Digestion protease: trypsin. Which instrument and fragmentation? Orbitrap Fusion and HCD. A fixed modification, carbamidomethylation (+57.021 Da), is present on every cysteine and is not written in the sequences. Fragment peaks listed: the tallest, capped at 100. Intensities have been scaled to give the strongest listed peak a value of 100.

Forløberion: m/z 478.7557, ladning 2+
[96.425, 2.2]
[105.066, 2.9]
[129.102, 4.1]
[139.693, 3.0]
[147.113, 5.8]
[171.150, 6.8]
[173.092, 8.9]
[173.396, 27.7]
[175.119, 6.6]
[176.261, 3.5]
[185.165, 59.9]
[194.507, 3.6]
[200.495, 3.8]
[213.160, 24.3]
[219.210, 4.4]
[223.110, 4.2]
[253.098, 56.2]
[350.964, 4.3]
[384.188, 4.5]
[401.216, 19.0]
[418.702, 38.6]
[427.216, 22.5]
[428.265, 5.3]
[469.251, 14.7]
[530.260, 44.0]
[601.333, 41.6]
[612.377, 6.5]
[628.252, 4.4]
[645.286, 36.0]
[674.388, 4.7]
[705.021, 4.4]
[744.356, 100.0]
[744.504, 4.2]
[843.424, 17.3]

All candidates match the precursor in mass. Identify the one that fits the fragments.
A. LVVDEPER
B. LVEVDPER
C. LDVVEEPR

Option A. Matched b and y ions: 7 for A, 5 for B and 4 for C.

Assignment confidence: 99%
Identified fragments: 175.119 -> y1; 185.165 -> a2; 213.160 -> b2; 384.188 -> y3-17; 401.216 -> y3; 530.260 -> y4; 645.286 -> y5; 744.356 -> y6; 843.424 -> y7